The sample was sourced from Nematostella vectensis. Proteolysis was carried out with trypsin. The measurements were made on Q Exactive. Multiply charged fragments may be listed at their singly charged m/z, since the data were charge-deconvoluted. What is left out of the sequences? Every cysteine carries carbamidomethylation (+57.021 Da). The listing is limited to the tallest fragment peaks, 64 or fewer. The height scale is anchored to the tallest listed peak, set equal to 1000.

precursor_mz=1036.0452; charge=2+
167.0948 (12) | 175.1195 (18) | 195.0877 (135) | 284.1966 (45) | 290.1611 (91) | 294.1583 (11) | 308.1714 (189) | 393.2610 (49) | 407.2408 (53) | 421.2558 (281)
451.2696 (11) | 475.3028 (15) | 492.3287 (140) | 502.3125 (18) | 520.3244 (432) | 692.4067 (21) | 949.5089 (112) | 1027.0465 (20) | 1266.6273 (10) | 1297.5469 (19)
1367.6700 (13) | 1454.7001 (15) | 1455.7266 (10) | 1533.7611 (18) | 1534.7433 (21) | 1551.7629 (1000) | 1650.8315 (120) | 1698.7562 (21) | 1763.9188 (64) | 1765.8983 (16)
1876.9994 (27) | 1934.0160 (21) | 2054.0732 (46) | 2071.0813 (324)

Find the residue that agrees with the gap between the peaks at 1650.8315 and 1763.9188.
The residue matching the gap of 113.0873 is leucine or isoleucine (L/I), residue mass 113.0841.

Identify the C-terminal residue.
Arginine, R.

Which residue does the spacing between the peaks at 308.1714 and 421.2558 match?
Delta = 113.0844; match: leucine or isoleucine (L/I) (residue mass 113.0841).

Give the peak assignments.
167.0948 [a2], 175.1195 [y1], 195.0877 [b2], 284.1966 [GLL internal], 290.1611 [b3-H2O], 308.1714 [b3], 393.2610 [a4], 421.2558 [b4], 451.2696 [y3], 492.3287 [a5], 502.3125 [b5-H2O], 520.3244 [b5], 692.4067 [y5], 949.5089 [y7], 1027.0465 [precursor-H2O²⁺], 1266.6273 [y10], 1367.6700 [y11], 1454.7001 [y12], 1533.7611 [y13-H2O], 1534.7433 [y13-NH3], 1551.7629 [y13], 1650.8315 [y14], 1763.9188 [y15], 1876.9994 [y16], 1934.0160 [y17], 2071.0813 [precursor]

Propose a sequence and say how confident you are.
{"HGLLVPSTTTDQELQYIR": "99%"}

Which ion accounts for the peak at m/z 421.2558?
That's b4 at m/z 421.2558, in other words the first 4 residues (HGLL), charge 1+.

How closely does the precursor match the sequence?
Since the calculated m/z is 1036.0446, the error works out to +0.6 ppm.

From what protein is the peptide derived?
Eukaryotic translation initiation factor 6 (EIF6, A7RHF7), residues 68 to 85.

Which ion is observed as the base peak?
The peak at m/z 1551.7629 belongs to y13, i.e. the last 13 residues (PSTTTDQELQYIR), charge 1+.